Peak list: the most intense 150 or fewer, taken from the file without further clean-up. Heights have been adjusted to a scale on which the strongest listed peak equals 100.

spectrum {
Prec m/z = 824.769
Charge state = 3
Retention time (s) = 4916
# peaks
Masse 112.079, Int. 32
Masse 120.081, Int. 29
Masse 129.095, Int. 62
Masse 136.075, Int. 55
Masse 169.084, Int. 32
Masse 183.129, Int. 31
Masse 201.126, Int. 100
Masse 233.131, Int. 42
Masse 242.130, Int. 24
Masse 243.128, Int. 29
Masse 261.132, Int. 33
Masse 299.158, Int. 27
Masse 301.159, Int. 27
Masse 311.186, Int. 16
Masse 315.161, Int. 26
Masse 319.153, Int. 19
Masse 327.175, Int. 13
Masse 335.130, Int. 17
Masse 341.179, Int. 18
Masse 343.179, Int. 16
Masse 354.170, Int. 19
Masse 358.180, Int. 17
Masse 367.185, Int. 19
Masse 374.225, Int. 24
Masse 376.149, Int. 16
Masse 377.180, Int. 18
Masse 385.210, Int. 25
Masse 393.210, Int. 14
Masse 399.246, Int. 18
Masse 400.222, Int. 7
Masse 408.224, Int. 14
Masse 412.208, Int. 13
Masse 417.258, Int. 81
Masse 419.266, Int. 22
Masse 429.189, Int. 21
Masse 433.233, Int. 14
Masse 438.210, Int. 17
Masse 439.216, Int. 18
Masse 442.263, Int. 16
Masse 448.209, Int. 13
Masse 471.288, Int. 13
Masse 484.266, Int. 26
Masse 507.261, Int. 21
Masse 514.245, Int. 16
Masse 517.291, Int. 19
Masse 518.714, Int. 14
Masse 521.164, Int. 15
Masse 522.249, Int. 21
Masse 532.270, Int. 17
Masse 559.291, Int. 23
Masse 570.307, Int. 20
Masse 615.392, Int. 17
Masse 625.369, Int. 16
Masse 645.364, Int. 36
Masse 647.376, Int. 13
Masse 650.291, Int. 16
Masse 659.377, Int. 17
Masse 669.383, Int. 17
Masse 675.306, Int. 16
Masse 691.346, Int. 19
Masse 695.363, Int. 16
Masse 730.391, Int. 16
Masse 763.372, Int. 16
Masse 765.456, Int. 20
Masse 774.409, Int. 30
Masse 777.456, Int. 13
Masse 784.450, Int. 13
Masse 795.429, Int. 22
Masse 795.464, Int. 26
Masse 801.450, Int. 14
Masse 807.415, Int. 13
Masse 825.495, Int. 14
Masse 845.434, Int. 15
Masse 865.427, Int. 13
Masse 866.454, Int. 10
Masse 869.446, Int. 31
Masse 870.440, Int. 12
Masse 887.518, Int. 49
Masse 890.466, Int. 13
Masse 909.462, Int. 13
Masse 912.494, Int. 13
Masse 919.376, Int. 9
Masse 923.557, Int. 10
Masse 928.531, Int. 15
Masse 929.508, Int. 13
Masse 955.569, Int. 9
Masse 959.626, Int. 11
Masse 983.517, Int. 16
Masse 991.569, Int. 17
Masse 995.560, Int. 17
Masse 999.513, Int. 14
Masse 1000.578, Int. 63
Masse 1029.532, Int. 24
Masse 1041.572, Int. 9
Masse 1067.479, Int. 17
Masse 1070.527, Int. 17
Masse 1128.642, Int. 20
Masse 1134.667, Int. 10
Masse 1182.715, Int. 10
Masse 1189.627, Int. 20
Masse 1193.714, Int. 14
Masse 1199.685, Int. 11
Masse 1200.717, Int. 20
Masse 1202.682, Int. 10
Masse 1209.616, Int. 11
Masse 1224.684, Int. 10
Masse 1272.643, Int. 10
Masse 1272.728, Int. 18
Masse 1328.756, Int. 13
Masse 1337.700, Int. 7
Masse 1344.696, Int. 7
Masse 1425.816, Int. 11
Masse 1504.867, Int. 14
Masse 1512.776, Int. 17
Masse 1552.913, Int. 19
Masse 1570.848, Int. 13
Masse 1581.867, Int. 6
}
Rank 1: DLDPYIGQELEAKIIELDKNR
Posterior probability: 90%
PTMs: none
Molecular formula: C109H178N28O37
Monoisotopic mass: 2471.2908 Da
Cleavages seen: 5 of 20
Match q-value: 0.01
Protein match: Small ribosomal subunit protein bS1 (Cgl1359, Q8NQR5)
Protein positions: 158-178
Organism: Corynebacterium glutamicum
Precursor neutral mass: 2471.285 Da
Stretches of unproven order: D1-L10, E11-K13, L17-D18, K19-R21
Peaks accounted for: {"417.26": "y3", "645.36": "y5", "774.41": "y6", "1000.58": "y8", "1328.76": "y11", "399.25": "y3-H2O", "201.13": "a2", "136.08": "immonium Y"}

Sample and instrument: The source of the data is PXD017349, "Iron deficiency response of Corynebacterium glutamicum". The origin of the sample is Corynebacterium glutamicum ATCC 13032. Sample details: strain: ATCC 13032; genotype: wild type; material: cells; medium: glucose minimal medium; time: late exponential phase; treatment: regular iron; dose: 36 µM iron. Proteins were digested with trypsin. The data come from TripleTOF 6600.